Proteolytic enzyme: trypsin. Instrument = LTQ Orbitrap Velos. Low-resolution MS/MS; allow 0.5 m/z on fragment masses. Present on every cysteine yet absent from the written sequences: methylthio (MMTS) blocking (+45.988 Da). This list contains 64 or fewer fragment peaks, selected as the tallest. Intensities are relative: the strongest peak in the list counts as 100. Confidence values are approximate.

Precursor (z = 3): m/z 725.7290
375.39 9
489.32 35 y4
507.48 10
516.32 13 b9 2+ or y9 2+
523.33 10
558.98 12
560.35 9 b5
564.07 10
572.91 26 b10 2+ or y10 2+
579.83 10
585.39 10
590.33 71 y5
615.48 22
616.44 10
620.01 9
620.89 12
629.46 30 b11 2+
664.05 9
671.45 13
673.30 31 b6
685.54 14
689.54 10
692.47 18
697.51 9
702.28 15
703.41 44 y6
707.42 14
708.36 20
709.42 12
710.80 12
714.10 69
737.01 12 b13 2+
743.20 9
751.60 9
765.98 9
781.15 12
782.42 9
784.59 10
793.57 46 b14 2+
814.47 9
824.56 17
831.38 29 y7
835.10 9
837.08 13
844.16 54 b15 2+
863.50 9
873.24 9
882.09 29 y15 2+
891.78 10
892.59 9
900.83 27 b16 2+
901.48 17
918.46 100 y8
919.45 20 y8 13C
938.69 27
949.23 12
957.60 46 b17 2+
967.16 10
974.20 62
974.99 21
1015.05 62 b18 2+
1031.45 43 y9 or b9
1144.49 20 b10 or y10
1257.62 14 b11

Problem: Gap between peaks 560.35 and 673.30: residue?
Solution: gap=112.95; residue=leucine or isoleucine (L/I); residue mass=113.08

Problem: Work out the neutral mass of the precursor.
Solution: Result 2174.165 Da; calc: (m/z − 1.00728) × 3.

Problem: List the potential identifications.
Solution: GKQVFIDENLLSQLTNLDK
Match confidence: 0.99

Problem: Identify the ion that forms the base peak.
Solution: Ion: y8. m/z: 918.46. Corresponds to the last 8 residues (SQLTNLDK), charge 1+.

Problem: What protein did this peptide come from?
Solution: Ribosome-recycling factor, mitochondrial (BEMITA_LOCUS3565, A0A9P0A678), residues 78 to 96.

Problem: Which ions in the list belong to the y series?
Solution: y4, y5, y6, y7, y8 and y15.